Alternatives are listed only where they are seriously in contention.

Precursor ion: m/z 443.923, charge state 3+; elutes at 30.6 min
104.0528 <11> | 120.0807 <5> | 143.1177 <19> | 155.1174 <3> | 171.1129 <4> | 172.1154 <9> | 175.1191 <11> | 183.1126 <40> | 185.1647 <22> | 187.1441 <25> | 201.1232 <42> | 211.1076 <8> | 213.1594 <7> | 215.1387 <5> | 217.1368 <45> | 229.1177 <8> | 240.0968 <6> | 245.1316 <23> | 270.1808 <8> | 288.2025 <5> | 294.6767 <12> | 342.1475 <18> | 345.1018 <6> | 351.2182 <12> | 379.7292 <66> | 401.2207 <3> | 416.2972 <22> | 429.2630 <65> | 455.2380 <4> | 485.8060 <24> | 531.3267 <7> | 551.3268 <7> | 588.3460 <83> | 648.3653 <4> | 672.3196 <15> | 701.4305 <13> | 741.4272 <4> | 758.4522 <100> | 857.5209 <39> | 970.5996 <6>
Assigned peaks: 175.1191 [y1 +R], 288.2025 [y2 +I], 416.2972 [y3 +K], 531.3267 [y4 +D], 588.3460 [y5 +G], 294.6767 [y5^2+], 701.4305 [y6 +I], 351.2182 [y6^2+], 758.4522 [y7 +G], 379.7292 [y7^2+], 857.5209 [y8 +V], 429.2630 [y8^2+], 970.5996 [y9 +L], 485.8060 [y9^2+], 551.3268 [y10^2+ +M], 229.1177 [b2 +EV], 741.4272 [y7-17], 211.1076 [b2-18], 342.1475 [b3-18], 201.1232 [a2], 143.1177 [int(GI-28)], 171.1129 [int(GI)], 185.1647 [int(LV-28)], 213.1594 [int(LV)], 217.1368 [int(ML-28)], 245.1316 [int(ML)], 270.1808 [int(LVG)], 401.2207 [int(MLVG)], 104.0528 [immonium M]
ID: EVMLVGIGDKIR - 99%
Modified residues: none | Theoretical neutral mass: 1328.7486 Da | Intensity explained: 85% | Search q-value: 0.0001 | Species: Homo sapiens | Precursor neutral mass: 1328.747 Da

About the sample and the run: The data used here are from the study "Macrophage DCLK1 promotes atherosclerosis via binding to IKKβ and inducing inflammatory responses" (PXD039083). This one is from Homo sapiens. Conditions of this sample: strain: HEK293T; material: cell lysate immunoprecipitate; genotype: Flag-DCLK1 overexpression; extract: co-immunoprecipitation. Digestion of the proteins employed trypsin. For these measurements the instrument was Q Exactive Plus and fragmentation was done by HCD.